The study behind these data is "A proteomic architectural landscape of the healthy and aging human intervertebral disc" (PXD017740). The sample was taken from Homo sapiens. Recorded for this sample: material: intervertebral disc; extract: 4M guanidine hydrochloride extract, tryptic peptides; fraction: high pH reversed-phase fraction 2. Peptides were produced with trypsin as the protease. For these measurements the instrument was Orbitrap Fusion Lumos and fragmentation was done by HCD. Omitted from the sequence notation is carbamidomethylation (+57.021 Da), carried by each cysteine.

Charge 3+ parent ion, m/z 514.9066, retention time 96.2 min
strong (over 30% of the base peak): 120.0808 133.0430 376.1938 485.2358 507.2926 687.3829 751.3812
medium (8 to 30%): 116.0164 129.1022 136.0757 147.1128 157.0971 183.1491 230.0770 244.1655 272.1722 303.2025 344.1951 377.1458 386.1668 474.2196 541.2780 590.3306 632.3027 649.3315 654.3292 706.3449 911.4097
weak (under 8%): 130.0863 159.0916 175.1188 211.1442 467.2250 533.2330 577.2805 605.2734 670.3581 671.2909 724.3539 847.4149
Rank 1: VGVNDFCPM[Oxidation]GFGVK - 0.99
Mass error: -1.7 ppm; Intensity explained: 75%; Backbone bonds with an ion: 8 of 13; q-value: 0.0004; Protein: Biglycan (BGN, P21810); Position in protein: 315-328; Protein's organism: Homo sapiens; Precursor neutral mass: 1541.698 Da; Order taken from the database: V1-G2, V3-D5, G10-F11, G12-V13
Annotation: imm(F) (120.08), a2 (129.10), y1-NH3 (130.09), imm(C(cam)) (133.04), y1 (147.11), b2 (157.10), int ND (230.08), y3 (303.20), y7-CH4SO++ (344.20), y7++ (376.19), int NDF (377.15), int GVND (386.17), b5-H2O (467.23), b5 (485.24), y5 (507.29), y6-CH4SO (590.33), int PM[Oxidation]GFGV (605.27), b6 (632.30), y6 (654.33), y7-CH4SO (687.38), y7 (751.38), y8-CH4SO (847.41), y8 (911.41)